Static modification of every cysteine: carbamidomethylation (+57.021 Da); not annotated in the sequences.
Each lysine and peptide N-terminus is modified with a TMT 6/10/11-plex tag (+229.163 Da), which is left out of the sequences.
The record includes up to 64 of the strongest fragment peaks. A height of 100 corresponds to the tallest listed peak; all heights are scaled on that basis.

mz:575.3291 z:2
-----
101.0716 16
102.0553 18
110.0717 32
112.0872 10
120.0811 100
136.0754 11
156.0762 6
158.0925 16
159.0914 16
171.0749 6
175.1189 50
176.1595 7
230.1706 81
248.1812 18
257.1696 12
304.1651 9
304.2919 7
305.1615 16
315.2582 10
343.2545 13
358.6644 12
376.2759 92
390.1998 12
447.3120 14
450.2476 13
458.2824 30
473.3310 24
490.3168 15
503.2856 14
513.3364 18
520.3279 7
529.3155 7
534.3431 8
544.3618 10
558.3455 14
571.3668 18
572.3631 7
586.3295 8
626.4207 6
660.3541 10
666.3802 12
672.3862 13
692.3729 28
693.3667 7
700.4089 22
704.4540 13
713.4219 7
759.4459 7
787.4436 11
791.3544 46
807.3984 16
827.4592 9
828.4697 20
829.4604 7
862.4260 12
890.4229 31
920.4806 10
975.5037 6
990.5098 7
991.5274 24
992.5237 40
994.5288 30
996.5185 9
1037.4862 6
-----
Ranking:
* IDLEQFR	80%
* IDIEQFR	20%
Precursor neutral mass: 1148.644 Da
Matched peaks, assuming the first: 101.0716 -> immonium Q | 102.0553 -> immonium E | 112.0872 -> immonium R-NH3 | 120.0811 -> immonium F | 158.0925 -> y1-NH3 | 175.1189 -> y1 | 230.1706 -> whole tag | 305.1615 -> y2-NH3 | 315.2582 -> a1 | 343.2545 -> b1 | 450.2476 -> y3 | 458.2824 -> b2 | 571.3668 -> b3 | 692.3729 -> y5 | 700.4089 -> b4 | 807.3984 -> y6 | 828.4697 -> b5

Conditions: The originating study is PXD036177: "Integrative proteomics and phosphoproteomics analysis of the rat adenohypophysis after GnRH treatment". The sample analysed here came from Rattus norvegicus. Sample details: material: adenohypophysis; multiplexed conditions: negative control and GnRH (gonadorelin) treated. The proteins underwent trypsin digestion. Instrument = Q Exactive HF; fragmentation = HCD.